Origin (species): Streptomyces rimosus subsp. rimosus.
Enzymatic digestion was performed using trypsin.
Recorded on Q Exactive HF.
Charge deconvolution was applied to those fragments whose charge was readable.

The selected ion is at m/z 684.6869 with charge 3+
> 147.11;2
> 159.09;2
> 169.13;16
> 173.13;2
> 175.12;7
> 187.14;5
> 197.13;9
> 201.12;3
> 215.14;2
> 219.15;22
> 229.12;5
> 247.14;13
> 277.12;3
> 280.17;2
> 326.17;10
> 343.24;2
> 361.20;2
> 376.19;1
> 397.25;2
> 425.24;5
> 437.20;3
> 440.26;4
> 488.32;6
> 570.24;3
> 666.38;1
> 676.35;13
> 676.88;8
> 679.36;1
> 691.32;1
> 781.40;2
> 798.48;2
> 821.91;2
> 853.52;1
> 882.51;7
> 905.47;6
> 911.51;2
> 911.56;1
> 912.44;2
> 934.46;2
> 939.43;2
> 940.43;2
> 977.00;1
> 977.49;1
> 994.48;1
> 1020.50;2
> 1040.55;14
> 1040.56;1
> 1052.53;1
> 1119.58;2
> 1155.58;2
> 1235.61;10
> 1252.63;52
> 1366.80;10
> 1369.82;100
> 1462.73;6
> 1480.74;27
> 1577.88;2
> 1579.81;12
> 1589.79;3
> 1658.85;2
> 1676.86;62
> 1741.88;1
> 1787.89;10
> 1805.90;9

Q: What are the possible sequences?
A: VFEPVEVPDELDSRPAPR [secure, 99%]

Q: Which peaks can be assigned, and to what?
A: int PV-CO = 169.13 | y1+ = 175.12 | int PV = 197.13 | int VE-CO = 201.12 | a2+ = 219.15 | int VE = 229.12 | b2+ = 247.14 | int FE = 277.12 | int EPV = 326.17 | b3+ = 376.19 | int PVEV = 425.24 | y4+ = 440.26 | int PDELD = 570.24 | y6-NH3+ = 666.38 | y12++ = 676.35 | y7-NH3+ = 781.40 | y8+ = 911.51 | y9+ = 1040.55 | y10+ = 1155.58 | y11-NH3+ = 1235.61 | y11+ = 1252.63 | y13-H2O+ = 1462.73 | y13+ = 1480.74 | y14+ = 1579.81 | y15-H2O+ = 1658.85 | y15+ = 1676.86 | y16-H2O+ = 1787.89 | y16+ = 1805.90

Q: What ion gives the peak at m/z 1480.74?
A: m/z 1480.74 corresponds to y13+, i.e. the last 13 residues (EVPDELDSRPAPR), charge 1+.

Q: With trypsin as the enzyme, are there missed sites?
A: None were missed.